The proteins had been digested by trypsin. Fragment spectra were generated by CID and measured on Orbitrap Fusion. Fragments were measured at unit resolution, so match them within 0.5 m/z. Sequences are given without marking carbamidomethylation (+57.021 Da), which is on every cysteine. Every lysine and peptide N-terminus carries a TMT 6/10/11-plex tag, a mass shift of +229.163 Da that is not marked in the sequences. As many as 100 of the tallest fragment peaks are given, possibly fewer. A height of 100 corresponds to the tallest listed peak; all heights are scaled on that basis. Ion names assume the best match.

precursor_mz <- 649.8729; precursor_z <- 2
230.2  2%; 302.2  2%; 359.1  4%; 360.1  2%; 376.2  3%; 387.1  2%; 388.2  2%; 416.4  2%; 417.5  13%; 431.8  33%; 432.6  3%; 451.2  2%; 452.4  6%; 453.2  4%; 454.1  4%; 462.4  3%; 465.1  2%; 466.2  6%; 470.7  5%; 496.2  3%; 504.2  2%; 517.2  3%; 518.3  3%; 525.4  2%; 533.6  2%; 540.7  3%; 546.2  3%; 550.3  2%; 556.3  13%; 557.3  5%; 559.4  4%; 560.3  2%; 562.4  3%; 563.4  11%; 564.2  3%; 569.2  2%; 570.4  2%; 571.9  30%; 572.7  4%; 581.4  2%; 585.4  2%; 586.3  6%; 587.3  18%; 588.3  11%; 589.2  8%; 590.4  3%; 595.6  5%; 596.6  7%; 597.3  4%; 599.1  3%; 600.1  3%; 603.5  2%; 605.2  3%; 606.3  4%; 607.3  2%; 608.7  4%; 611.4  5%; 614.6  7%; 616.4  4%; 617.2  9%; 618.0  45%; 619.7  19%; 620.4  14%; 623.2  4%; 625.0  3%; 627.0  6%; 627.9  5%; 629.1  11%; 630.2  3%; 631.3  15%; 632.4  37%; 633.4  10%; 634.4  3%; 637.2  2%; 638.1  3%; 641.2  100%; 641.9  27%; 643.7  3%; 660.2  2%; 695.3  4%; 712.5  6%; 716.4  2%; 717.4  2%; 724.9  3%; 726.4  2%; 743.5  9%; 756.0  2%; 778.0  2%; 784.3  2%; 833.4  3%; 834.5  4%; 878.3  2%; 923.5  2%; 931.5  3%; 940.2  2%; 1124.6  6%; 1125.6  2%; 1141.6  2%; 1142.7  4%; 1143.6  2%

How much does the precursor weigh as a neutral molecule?
From (m/z − 1.00728) × 2 we get 1297.731 Da.

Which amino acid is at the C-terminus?
Arginine (R).

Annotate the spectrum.
| m/z | ion |
|---|---|
| 359.1 | b_1 |
| 556.3 | y_5 |
| 557.3 | y_5 iso1 |
| 559.4 | a_3 |
| 569.2 | b_3-H2O |
| 587.3 | b_3 |
| 641.2 | prec-H2O²⁺ |
| 712.5 | y_6 |
| 726.4 | b_4-NH3 |
| 743.5 | b_4 |
| 923.5 | y_8-NH3 |
| 1124.6 | b_8 |
| 1125.6 | b_8 iso1 |

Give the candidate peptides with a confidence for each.
EVERPVANR
Assignment confidence: 0.95

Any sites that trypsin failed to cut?
Zero missed sites.

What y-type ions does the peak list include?
y5 and y6.